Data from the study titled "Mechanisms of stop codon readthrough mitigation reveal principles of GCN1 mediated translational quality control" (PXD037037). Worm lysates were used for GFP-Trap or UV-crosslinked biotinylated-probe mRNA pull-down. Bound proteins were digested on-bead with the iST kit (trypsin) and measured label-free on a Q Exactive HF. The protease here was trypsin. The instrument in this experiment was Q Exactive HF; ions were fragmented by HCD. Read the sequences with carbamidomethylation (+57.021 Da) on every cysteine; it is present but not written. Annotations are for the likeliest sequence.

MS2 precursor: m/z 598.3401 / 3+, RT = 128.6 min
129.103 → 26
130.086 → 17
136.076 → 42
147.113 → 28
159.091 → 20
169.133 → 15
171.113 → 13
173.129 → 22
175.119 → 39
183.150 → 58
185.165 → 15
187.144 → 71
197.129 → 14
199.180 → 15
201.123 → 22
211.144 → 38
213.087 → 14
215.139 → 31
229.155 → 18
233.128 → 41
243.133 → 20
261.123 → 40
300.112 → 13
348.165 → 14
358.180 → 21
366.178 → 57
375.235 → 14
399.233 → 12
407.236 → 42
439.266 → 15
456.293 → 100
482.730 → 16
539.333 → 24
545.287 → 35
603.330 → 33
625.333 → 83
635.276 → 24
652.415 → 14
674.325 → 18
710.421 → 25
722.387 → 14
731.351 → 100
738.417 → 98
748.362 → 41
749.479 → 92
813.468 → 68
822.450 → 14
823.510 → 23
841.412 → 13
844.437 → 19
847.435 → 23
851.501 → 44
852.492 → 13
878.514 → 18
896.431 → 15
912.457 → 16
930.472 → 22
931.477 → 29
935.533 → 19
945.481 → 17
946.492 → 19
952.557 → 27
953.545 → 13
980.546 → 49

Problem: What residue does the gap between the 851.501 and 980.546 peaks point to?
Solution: A difference of 129.045 is observed; it matches glutamate (E), residue mass 129.043.

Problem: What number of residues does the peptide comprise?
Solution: It contains 15 residues.

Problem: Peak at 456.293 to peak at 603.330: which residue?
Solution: The step is 147.037; methionine (M) with oxidation has residue mass 147.035 and matches it.

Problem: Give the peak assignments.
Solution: y1 (175.119) | int. PLM[+15.9949] (358.180) | y7-64(2+) (375.235) | b3 (399.233) | y7(2+) (407.236) | y4-17 (439.266) | y4 (456.293) | y5-64 (539.333) | y5 (603.330) | b5 (625.333) | y6-64 (652.415) | a6 (710.421) | b6 (738.417) | y7 (813.468) | a7 (823.510) | b7 (851.501) | y8-64 (878.514) | b8 (980.546)

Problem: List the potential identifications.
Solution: LREPELLEPLM[+15.9949]PAIR (prob. 0.99)

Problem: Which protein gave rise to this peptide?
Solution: Coatomer subunit beta (copb-1, Q9TYL9, Caenorhabditis elegans), residues 128 to 142.

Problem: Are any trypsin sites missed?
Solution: The sequence shows 1: after R2.

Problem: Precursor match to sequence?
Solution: The error is +3.8 ppm, given a calculated m/z of 598.3378.

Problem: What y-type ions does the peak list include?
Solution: y1, y4, y5 and y7.